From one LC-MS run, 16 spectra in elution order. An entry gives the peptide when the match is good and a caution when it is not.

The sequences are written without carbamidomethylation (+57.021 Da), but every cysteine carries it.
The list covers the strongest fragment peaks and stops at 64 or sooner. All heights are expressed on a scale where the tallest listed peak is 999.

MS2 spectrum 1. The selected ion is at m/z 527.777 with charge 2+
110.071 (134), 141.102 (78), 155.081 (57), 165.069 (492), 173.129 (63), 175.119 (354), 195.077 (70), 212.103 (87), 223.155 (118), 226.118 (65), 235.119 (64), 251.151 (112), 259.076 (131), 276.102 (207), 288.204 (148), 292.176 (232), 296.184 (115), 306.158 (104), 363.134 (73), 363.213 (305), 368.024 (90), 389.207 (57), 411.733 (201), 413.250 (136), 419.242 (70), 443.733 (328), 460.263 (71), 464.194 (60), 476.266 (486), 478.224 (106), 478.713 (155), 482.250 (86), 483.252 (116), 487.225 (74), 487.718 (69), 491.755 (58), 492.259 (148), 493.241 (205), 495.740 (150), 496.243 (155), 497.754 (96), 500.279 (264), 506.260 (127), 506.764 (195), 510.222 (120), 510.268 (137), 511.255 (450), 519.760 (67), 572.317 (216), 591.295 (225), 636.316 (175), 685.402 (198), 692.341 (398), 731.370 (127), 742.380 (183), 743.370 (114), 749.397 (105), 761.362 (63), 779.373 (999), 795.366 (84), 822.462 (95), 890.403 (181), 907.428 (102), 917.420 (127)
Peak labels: 175.119 (y1 +R), 636.316 (y5), 749.397 (y6 +L), 443.733 (y7++ +H), 492.259 (y8++ +P), 306.158 (b3 +APH), 419.242 (b4 +L), 572.317 (y5-CH4SO), 685.402 (y6-CH4SO), 822.462 (y7-CH4SO), 411.733 (y7-CH4SO++), 460.263 (y8-CH4SO++), 483.252 (y8-H2O++), 141.102 (a2), 110.071 (Imm-H)
Match: APHLLM(+15.99)NSR - firm, 99%
Chemical formula: C44H75N15O13S
Share of listed intensity explained: 22%
Measured neutral mass: 1053.539 Da
Residues the ladder does not order: L5-S8
Likely also present: M(+15.99)QSTDGMIR (2+, m/z 527.74): 276.102 (b2), 288.204 (y2), 363.134 (b3), 476.266 (y4), 591.295 (y5), 692.341 (y6), 779.373 (y7), 907.428 (y8)

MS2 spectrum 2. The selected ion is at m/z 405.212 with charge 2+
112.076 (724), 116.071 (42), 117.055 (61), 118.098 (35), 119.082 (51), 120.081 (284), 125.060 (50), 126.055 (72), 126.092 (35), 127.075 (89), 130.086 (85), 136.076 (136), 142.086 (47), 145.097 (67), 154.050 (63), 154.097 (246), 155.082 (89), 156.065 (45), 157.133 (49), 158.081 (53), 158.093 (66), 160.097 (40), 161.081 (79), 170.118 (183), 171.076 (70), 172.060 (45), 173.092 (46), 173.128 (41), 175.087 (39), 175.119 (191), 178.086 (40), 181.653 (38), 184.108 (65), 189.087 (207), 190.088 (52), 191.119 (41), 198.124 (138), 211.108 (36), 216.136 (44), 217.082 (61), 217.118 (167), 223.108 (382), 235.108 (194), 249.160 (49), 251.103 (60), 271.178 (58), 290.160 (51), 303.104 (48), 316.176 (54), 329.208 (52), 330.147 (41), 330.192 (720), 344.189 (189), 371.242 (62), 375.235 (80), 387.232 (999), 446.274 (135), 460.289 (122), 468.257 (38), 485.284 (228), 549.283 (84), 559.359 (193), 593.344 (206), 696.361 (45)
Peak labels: 175.119 (y1 +R), 375.235 (y3 +SL), 446.274 (y4 +A), 593.344 (y5 +F), 217.082 (b2 +SE), 158.093 (y1-NH3), 271.178 (y2-NH3), 189.087 (a2), 120.081 (Imm-F)
Match: SEFASLR - good, 95%
Chemical formula: C35H56N10O12
Share of listed intensity explained: 16%
Measured neutral mass: 808.409 Da
Residues the ladder does not order: S1-E2, S5-L6

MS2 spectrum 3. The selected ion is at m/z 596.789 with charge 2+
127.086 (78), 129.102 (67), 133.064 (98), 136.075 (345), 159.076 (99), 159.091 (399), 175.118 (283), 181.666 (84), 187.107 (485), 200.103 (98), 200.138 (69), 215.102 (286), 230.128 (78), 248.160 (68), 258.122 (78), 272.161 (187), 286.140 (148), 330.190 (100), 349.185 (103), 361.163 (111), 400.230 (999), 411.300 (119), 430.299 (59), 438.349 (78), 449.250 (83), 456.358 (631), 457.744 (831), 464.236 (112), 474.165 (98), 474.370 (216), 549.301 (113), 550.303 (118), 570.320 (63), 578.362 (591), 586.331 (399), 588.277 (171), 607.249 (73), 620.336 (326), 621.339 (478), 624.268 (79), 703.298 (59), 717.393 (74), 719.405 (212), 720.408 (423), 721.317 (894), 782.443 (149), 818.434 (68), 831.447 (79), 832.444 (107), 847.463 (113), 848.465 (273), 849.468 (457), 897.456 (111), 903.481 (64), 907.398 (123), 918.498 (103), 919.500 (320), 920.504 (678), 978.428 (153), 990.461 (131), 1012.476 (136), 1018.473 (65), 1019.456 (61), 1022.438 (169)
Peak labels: 175.118 (y1 +R), 586.331 (y5), 400.230 (y7++ +GR), 457.744 (y8++ +D), 607.249 (b5), 897.456 (y8-NH3), 1012.476 (y9-NH3), 588.277 (p-NH3++), 136.075 (Imm-Y)
Match: YDDGRPSQVR - good, 90%
Chemical formula: C49H77N17O18
Share of listed intensity explained: 24%
Measured neutral mass: 1191.563 Da
Residues the ladder does not order: Y1-D2, G4-R5, P6-V9
Likely also present: DVAWPCSETK (2+, m/z 596.77): 215.102 (b2), 248.160 (y2), 286.140 (b3), 464.236 (y4), 624.268 (y5), 721.317 (y6), 907.398 (y7)

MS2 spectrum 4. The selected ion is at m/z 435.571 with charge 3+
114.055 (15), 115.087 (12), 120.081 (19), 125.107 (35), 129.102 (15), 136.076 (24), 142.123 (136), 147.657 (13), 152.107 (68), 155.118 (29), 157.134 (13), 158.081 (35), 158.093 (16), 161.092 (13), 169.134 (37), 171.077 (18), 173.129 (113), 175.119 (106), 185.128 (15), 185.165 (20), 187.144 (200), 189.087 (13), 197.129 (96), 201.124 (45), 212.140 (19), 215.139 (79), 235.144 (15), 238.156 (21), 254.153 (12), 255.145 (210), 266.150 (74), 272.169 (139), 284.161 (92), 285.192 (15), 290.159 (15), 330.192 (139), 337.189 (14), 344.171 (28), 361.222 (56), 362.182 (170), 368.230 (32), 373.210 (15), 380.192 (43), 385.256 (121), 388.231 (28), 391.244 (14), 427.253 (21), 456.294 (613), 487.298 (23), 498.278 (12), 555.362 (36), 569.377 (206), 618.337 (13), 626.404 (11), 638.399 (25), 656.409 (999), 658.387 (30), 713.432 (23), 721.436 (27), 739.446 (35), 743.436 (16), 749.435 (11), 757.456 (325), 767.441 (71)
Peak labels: 175.119 (y1 +R), 388.231 (y4 +AAA), 487.298 (y5 +V), 618.337 (y6 +M), 189.087 (b2 +TS), 158.093 (y1-NH3), 171.077 (b2-H2O), 161.092 (a2)
Match: TSVGATAVMVAAAR - good, 90%
Chemical formula: C54H97N17O18S
Share of listed intensity explained: 5%
Measured neutral mass: 1303.691 Da
Residues the ladder does not order: T1-S2, V3-V8
Likely also present: LTSIALPR (2+, m/z 435.77): 215.139 (b2), 385.256 (y3), 456.294 (y4), 569.377 (y5), 656.409 (y6), 757.456 (y7)

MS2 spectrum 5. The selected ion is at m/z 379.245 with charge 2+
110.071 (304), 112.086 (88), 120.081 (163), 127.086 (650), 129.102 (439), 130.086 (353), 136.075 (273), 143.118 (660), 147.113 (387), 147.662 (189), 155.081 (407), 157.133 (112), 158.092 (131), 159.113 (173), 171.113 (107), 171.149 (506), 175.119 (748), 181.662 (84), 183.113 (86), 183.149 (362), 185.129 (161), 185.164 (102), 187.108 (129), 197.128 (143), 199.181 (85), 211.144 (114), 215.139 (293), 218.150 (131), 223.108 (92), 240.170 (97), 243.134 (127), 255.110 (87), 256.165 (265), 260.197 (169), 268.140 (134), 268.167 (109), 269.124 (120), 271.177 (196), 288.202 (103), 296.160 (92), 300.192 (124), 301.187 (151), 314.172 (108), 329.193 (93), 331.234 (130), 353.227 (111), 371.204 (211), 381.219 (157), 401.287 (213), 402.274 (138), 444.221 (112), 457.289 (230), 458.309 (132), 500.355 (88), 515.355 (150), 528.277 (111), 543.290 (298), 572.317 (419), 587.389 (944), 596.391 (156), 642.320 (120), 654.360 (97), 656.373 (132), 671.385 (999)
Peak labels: 147.113 (y1 +K), 260.197 (y2 +L), 331.234 (y3 +A), 402.274 (y4 +A), 515.355 (y5 +L), 243.134 (b2 +LE), 129.102 (y1-H2O), 130.086 (y1-NH3), 215.139 (a2)
Match: LELAALK - good, 90%
Chemical formula: C35H64N8O10
Share of listed intensity explained: 15%
Measured neutral mass: 756.475 Da
Residues the ladder does not order: L1-E2
Likely also present: VVGPIVDRPGK (3+, m/z 379.56): 256.165 (b3), 301.187 (y3), 457.289 (y4), 572.317 (y5), 671.385 (y6)

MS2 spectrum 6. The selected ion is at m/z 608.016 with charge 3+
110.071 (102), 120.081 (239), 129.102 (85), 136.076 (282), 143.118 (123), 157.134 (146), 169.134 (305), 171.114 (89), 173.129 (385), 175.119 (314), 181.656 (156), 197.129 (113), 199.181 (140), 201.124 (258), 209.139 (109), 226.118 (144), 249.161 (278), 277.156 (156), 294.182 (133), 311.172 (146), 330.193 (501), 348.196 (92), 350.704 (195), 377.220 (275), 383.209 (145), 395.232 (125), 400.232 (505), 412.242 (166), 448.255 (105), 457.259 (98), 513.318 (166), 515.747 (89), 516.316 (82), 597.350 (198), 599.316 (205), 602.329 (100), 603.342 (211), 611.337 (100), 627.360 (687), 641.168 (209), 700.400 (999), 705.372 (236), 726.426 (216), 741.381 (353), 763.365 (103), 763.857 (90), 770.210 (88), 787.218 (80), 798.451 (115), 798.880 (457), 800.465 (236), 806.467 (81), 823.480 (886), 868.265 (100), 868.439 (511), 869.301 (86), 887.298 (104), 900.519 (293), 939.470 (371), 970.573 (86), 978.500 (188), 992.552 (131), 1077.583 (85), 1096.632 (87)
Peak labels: 175.119 (y1 +R), 516.316 (y4 +EIV), 603.342 (y5 +S), 700.400 (y6 +P), 350.704 (y6++), 900.519 (y8 +TV), 1096.632 (y10 +PV), 597.350 (y11++ +P), 201.124 (b2 +TV), 611.337 (b6-H2O), 173.129 (a2), 294.182 (internal VPP), 395.232 (internal PPVT)
Match: TVLESVPPVTVPSEIVR - firm, 99%
Chemical formula: C82H140N20O26
Share of listed intensity explained: 24%
Measured neutral mass: 1821.026 Da
Residues the ladder does not order: T1-V2, L3-V6, P8-V9, T10-V11, E14-V16

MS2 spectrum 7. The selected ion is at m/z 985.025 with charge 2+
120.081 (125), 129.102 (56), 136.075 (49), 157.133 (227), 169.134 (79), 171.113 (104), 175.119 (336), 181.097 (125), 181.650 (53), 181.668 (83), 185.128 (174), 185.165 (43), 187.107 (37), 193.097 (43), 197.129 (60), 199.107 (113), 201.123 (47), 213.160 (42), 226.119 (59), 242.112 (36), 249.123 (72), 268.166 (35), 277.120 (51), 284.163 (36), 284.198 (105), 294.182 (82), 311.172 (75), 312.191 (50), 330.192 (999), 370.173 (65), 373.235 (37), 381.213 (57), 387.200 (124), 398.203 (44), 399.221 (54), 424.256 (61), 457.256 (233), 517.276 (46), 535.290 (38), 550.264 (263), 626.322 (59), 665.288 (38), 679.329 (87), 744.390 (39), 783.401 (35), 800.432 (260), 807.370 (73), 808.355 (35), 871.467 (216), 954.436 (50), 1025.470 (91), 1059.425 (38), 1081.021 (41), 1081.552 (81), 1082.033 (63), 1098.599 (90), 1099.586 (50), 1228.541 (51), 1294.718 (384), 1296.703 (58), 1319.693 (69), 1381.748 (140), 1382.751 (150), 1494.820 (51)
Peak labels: 175.119 (y1 +R), 800.432 (y8), 1294.718 (y13), 1381.748 (y14 +S), 1494.820 (y15 +L), 277.120 (b2 +FE), 871.467 (b8), 1098.599 (b10 +NL), 783.401 (y8-NH3), 1081.552 (b10-NH3), 249.123 (a2), 284.163 (internal SPV), 294.182 (internal PTL-H2O), 311.172 (internal PVN), 312.191 (internal PTL), 398.203 (internal SPVN), 424.256 (internal PVNL), 120.081 (Imm-F), 1382.751 (y14 M+1)
Match: FEPTLSPVNLAPSAAAIDR - good, 90%
Chemical formula: C88H141N23O28
Share of listed intensity explained: 35%
Measured neutral mass: 1968.035 Da
Residues the ladder does not order: F1-E2, P3-T4, P7-V8, N9-L10, P12-D18

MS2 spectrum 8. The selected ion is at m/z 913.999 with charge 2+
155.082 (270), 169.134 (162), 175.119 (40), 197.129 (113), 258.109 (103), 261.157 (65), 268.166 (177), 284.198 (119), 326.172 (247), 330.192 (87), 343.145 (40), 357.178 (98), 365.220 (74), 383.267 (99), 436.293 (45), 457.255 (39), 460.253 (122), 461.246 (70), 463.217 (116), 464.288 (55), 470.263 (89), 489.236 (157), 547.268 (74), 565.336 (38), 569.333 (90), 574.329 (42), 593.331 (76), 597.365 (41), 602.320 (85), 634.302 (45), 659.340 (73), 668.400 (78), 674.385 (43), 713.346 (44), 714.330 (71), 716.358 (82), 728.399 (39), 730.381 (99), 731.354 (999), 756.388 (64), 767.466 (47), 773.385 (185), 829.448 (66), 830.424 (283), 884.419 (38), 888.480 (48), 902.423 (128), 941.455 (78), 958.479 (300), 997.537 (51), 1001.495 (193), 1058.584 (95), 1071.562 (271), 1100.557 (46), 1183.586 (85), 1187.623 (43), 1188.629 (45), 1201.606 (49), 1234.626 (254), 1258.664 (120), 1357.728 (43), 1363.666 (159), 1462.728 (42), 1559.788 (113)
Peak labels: 175.119 (y1 +R), 460.253 (y4 +PST), 674.385 (y6 +TL), 888.480 (y8 +DV), 1058.584 (y10 +GI), 1187.623 (y11 +E), 1258.664 (y12 +A), 1357.728 (y13 +V), 258.109 (b3 +DAA), 357.178 (b4 +V), 470.263 (b5 +L), 569.333 (b6 +V), 1188.629 (y11 M+1)
Match: DAAVLVAEGIDVTLPSTR - good, 90%
Chemical formula: C79H135N21O28
Share of listed intensity explained: 13%
Measured neutral mass: 1825.983 Da
Residues the ladder does not order: D1-A3, G9-I10, D11-V12, T13-L14, P15-T17
Likely also present: VALVVDAVEGDDVVCTVVEGGPVSDNK (3+, m/z 914.79): 261.157 (y2), 284.198 (b3), 383.267 (b4), 463.217 (y4), 597.365 (b6), 659.340 (y6), 668.400 (b7), 716.358 (y7), 767.466 (b8), 773.385 (y8), 902.423 (y9), 1001.495 (y10), 1100.557 (y11), 1183.586 (b12), 1201.606 (y12)

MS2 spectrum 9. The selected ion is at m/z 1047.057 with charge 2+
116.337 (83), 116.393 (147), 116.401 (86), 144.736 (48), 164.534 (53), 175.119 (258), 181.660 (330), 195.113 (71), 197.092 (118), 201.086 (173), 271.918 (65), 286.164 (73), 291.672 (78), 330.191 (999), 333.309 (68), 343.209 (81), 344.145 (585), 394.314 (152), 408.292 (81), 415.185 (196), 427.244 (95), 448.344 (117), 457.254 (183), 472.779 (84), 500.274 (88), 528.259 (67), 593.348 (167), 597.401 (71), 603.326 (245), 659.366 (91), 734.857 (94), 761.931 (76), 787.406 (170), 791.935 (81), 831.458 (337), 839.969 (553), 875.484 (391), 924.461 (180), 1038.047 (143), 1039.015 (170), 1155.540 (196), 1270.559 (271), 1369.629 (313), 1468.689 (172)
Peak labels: 175.119 (y1 +R), 343.209 (y3 +PA), 603.326 (y5 +PY), 593.348 (y10++), 839.969 (y15++), 875.484 (y16++ +A), 344.145 (b3 +(+42.01)-TAE), 415.185 (b4 +A), 831.458 (y15-NH3++), 197.092 (b2-H2O), 1038.047 (p-H2O++)
Match: (+42.01)-TAEAPPLGELEAIRPYPAR - good, 90%
Chemical formula: C94H149N25O29
Share of listed intensity explained: 38%
Measured neutral mass: 2092.099 Da
Residues the ladder does not order: T1-E3, P5-E9, L10-R14, P15-Y16, P17-A18
Likely also present: LDDLAVVVDCAHGAASSAAPR (2+, m/z 1048.02): 787.406 (y9), 924.461 (y10), 1155.540 (y12), 1270.559 (y13), 1369.629 (y14), 1468.689 (y15)

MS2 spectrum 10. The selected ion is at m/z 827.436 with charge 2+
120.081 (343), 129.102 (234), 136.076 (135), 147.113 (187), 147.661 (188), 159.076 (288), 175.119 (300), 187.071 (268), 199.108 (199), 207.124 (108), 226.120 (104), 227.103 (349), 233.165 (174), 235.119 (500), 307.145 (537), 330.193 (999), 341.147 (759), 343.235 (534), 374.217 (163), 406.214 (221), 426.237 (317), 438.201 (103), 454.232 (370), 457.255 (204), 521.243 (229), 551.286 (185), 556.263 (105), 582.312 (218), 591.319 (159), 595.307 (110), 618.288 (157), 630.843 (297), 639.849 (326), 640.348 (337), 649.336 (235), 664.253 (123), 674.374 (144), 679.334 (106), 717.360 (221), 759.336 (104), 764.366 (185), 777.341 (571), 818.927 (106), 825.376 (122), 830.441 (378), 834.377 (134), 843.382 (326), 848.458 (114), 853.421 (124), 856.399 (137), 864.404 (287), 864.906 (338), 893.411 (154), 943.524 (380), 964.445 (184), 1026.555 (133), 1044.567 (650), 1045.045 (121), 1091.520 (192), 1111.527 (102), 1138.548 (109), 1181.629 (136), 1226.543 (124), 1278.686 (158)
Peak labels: 175.119 (y1 +R), 374.217 (y3 +QA), 618.288 (y5 +ED), 717.360 (y6 +V), 830.441 (y7 +L), 943.524 (y8 +I), 1044.567 (y9 +T), 1181.629 (y10 +H), 591.319 (y10++), 1278.686 (y11 +P), 639.849 (y11++), 1026.555 (y9-H2O), 582.312 (y10-H2O++), 630.843 (y11-H2O++), 233.165 (a2), 818.927 (p-NH3++), 120.081 (Imm-F), 640.348 (y11++ M+1)
Match: FIDPHTILVEDQAR - firm, 99%
Chemical formula: C74H116N20O23
Share of listed intensity explained: 29%
Measured neutral mass: 1652.857 Da
Residues the ladder does not order: F1-D3, E10-D11, Q12-A13

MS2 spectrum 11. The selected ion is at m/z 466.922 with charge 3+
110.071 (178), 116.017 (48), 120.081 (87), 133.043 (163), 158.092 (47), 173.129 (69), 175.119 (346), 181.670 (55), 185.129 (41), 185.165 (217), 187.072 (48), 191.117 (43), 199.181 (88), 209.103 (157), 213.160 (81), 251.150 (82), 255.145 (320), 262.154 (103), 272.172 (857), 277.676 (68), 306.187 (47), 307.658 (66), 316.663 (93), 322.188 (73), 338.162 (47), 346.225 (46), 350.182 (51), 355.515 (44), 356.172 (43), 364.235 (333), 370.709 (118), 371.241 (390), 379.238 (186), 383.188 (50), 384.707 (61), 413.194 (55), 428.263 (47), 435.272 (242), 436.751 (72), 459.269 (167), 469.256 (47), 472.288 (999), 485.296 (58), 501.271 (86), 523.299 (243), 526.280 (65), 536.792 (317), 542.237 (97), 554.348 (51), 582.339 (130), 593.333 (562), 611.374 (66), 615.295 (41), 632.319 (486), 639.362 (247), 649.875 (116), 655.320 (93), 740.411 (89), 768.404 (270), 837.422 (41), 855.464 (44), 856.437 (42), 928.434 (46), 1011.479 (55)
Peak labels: 175.119 (y1 +R), 459.269 (y5), 158.092 (y1-NH3), 110.071 (Imm-H), 120.081 (Imm-F)
Match: FGHGVVTELGAGVR - tentative, 60%
Measured neutral mass: 1397.744 Da
Likely also present: LLHAFGECTVPR (3+, m/z 467.24): 272.172 (y2), 364.235 (b3), 371.241 (y3), 435.272 (b4), 472.288 (y4), 582.339 (b5), 632.319 (y5), 639.362 (b6), 768.404 (b7), 928.434 (b8)

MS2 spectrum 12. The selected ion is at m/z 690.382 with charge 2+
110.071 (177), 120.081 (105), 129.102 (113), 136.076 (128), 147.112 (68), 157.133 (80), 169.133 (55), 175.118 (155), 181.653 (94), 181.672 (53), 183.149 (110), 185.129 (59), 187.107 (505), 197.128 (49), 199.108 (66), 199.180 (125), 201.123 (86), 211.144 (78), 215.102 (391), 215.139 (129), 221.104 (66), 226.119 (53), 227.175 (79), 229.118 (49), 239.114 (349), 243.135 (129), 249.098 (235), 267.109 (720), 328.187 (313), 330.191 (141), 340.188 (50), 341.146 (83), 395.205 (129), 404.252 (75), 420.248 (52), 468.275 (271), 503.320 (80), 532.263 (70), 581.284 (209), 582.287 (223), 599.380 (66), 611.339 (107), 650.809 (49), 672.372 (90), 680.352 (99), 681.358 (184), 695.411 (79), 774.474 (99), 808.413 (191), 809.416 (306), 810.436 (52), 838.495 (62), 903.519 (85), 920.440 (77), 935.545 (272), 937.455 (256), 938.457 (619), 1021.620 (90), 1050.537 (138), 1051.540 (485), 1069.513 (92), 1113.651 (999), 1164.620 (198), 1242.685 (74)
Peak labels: 147.112 (y1 +K), 404.252 (y4 +SGL), 503.320 (y5 +V), 774.474 (y8 +SAL), 903.519 (y9 +E), 1113.651 (y11 +PI), 1242.685 (y12 +E), 267.109 (b2 +HE), 129.102 (y1-H2O), 599.380 (y6-NH3), 249.098 (b2-H2O), 239.114 (a2), 340.188 (internal EPI), 611.339 (internal PIESAL), 110.071 (Imm-H)
Match: HEPIESALVSGLK - firm, 99%
Chemical formula: C61H102N16O20
Share of listed intensity explained: 31%
Measured neutral mass: 1378.749 Da
Residues the ladder does not order: P3-I4, S6-L8, S10-L12
Likely also present: DVLLEQVWGYR (2+, m/z 689.36): 175.118 (y1), 215.102 (b2), 328.187 (b3), 395.205 (y3), 581.284 (y4), 680.352 (y5), 808.413 (y6), 937.455 (y7), 1050.537 (y8)

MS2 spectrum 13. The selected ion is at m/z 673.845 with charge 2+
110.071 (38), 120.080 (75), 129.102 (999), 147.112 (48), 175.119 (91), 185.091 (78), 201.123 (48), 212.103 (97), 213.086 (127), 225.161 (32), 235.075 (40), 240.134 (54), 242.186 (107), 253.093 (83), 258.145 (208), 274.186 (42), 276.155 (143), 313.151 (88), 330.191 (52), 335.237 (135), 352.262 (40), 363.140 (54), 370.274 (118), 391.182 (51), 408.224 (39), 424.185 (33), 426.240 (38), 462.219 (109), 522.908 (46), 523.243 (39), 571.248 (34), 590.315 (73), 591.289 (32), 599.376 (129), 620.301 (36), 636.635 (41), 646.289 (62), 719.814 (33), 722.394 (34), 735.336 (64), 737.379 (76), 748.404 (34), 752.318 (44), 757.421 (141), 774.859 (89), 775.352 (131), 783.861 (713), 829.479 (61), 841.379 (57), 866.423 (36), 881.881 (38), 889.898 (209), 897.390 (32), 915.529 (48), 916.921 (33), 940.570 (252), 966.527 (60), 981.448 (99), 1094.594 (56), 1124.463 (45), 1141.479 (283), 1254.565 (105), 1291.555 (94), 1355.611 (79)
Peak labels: 175.119 (y1 +R), 274.186 (y2 +V), 829.479 (y7), 966.527 (y8 +H), 1094.594 (y9 +Q), 253.093 (b2 +HD), 363.140 (b3-H2O), 110.071 (Imm-H)
Match: HDQHAEIIEVR - good, 90%
Chemical formula: C57H91N19O19
Share of listed intensity explained: 7%
Measured neutral mass: 1345.675 Da
Residues the ladder does not order: H1-D2, A5-E9

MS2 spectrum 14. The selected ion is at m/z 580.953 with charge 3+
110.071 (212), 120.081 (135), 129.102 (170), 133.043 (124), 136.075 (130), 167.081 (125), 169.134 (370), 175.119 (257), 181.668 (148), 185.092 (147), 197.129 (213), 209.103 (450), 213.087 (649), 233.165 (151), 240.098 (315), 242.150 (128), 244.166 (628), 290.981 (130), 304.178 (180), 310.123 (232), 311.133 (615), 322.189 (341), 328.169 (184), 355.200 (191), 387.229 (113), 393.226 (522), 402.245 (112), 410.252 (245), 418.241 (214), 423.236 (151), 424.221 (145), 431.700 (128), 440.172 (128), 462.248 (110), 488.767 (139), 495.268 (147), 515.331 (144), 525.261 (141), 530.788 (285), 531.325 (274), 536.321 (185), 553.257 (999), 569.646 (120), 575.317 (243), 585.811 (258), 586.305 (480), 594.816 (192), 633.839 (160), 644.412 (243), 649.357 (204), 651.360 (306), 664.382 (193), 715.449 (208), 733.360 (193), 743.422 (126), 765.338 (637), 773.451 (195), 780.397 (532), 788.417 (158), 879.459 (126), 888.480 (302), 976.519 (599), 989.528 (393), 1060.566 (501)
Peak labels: 244.166 (y2 +PK), 649.357 (y5 +YLE), 780.397 (y6 +M), 879.459 (y7 +V), 976.519 (y8 +P), 488.767 (y8++), 209.103 (b2 +HA), 322.189 (b3 +I), 393.226 (b4 +A), 553.257 (b5 +C), 765.338 (b7 +PD), 431.700 (b8++ +P), 129.102 (y1-H2O), 355.200 (y3-H2O), 304.178 (b3-H2O), 525.261 (a5), 328.169 (internal PVM), 733.360 (internal PVMYLE), 110.071 (Imm-H), 133.043 (Imm-C(cam)), 136.075 (Imm-Y)
Match: HAIACPDPVMYLEPK - firm, 99%
Chemical formula: C78H121N19O22S2
Share of listed intensity explained: 41%
Measured neutral mass: 1739.837 Da
Residues the ladder does not order: H1-A2, P6-D7, Y11-E13, P14-K15
Likely also present: QQALLQATDELIKDR (3+, m/z 581.32): 175.119 (y1), 418.241 (y3), 531.325 (y4), 644.412 (y5), 773.451 (y6), 888.480 (y7), 989.528 (y8), 1060.566 (y9)

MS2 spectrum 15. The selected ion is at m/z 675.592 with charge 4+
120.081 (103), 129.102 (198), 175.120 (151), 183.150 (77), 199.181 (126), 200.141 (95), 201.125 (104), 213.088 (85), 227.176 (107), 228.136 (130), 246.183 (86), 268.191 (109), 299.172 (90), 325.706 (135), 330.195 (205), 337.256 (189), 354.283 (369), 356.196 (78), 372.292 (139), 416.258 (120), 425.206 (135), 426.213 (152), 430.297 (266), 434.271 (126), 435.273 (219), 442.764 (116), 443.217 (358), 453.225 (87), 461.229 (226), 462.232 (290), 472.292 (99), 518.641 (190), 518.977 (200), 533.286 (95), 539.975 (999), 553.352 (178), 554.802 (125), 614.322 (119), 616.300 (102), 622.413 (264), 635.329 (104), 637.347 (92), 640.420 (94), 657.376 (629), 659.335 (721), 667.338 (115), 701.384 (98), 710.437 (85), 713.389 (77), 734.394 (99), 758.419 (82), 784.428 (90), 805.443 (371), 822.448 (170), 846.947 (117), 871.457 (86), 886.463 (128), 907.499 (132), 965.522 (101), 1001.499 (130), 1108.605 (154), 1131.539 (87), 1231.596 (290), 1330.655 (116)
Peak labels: 175.120 (y1 +R), 659.335 (y5), 886.463 (y7 +NL), 1001.499 (y8 +D), 1231.596 (y10 +TE), 616.300 (y10++), 1330.655 (y11 +V), 201.125 (b2 +LS), 614.322 (b6), 713.389 (b7 +V), 784.428 (b8 +A)
Match: LSDVAQVAMVQNLVTEDNLPSYHR - good, 90%
Chemical formula: C116H187N33O39S
Share of listed intensity explained: 18%
Measured neutral mass: 2698.339 Da
Residues the ladder does not order: L1-S2, D3-Q6, M9-L13, T15-E16, N18-L19, P20-H23

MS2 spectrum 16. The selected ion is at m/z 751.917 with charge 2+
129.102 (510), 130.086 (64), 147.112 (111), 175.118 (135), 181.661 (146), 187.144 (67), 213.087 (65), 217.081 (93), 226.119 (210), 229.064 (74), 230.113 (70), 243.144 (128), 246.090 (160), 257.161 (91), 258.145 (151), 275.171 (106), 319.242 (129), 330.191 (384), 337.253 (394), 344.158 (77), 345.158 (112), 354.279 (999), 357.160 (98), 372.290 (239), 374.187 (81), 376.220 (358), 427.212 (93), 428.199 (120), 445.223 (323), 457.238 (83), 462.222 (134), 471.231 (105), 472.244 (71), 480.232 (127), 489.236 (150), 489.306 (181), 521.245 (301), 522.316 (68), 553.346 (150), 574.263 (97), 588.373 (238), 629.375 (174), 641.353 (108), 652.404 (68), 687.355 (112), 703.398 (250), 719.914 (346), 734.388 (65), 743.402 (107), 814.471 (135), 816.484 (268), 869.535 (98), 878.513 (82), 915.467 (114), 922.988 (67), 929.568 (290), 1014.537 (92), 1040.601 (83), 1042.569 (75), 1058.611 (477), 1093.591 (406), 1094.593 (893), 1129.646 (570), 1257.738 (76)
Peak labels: 147.112 (y1 +K), 275.171 (y2 +Q), 376.220 (y3 +T), 489.306 (y4 +L), 588.373 (y5 +V), 703.398 (y6 +D), 816.484 (y7 +I), 929.568 (y8 +L), 1058.611 (y9 +E), 1129.646 (y10 +A), 1257.738 (y11 +K), 629.375 (y11++), 246.090 (b2 +MN), 374.187 (b3 +K), 445.223 (b4 +A), 574.263 (b5 +E), 687.355 (b6 +L), 915.467 (b8 +ID), 1014.537 (b9 +V), 129.102 (y1-H2O), 130.086 (y1-NH3), 257.161 (y2-H2O), 258.145 (y2-NH3), 1040.601 (y9-H2O), 229.064 (b2-NH3), 357.160 (b3-NH3), 427.212 (b4-H2O), 428.199 (b4-NH3), 743.402 (p-NH3++)
Match: MNKAELIDVLTQK - firm, 99%
Chemical formula: C65H115N17O21S
Share of listed intensity explained: 45%
Measured neutral mass: 1501.819 Da
Residues the ladder does not order: M1-N2

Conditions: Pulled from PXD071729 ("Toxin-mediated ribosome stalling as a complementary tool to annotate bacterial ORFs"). Organism: Mycobacterium tuberculosis H37Rv. Digestion: trypsin. Acquisition instrument: Orbitrap Eclipse.